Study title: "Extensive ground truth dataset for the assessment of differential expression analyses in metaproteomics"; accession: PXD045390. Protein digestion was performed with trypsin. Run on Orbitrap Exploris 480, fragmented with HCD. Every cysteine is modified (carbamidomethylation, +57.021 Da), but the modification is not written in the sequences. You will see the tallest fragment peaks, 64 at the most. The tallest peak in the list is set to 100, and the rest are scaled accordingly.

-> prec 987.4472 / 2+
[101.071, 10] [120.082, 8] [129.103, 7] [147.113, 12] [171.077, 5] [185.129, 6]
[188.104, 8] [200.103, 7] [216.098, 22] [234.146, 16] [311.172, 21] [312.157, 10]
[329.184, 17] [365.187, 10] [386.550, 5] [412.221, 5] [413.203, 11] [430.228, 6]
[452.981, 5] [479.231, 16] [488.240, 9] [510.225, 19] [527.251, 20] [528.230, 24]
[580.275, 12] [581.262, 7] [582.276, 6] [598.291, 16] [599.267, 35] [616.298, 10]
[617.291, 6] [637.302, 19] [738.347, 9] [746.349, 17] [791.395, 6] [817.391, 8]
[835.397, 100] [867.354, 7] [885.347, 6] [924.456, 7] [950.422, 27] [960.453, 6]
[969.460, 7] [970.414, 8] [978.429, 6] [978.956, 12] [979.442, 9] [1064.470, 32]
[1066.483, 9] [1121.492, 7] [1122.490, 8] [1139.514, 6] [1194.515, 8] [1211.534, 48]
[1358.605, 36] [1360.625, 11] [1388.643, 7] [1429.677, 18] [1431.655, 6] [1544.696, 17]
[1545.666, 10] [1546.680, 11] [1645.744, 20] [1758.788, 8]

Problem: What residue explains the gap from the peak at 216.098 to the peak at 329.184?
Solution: The match is leucine or isoleucine (L/I): gap 113.086, residue mass 113.084.

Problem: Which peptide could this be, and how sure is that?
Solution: QSLTDAFFNDPTGTNMSK (99%)

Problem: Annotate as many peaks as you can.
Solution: 101.071 [a1+], 120.082 [imm. F], 129.103 [y1-H2O+], 147.113 [y1+], 188.104 [a2+], 216.098 [b2+], 234.146 [y2+], 311.172 [b3-H2O+], 312.157 [b3-NH3+], 329.184 [b3+], 365.187 [y3+], 412.221 [b4-H2O+], 413.203 [b4-NH3+], 430.228 [b4+], 479.231 [y4+], 527.251 [b5-H2O+], 528.230 [b5-NH3+], 580.275 [y5+], 598.291 [b6-H2O+], 599.267 [b6-NH3+], 616.298 [b6+], 637.302 [y6+], 738.347 [y7+], 746.349 [b7-NH3+], 817.391 [y8-H2O+], 835.397 [y8+], 950.422 [y9+], 978.429 [prec-H2O++], 1064.470 [y10+], 1121.492 [b10-H2O+], 1122.490 [b10-NH3+], 1139.514 [b10+], 1194.515 [y11-NH3+], 1211.534 [y11+], 1358.605 [y12+], 1544.696 [y14+], 1645.744 [y15+], 1758.788 [y16+]

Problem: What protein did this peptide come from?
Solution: Conserved hypothetical exported protein (RL4158, Q1MBN6, Rhizobium johnstonii), residues 186 to 203 (other genes whose proteins hold it: 15).

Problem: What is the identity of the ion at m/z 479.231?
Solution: m/z 479.231 is identified as y4+, representing the last 4 residues (NMSK), charge 1+.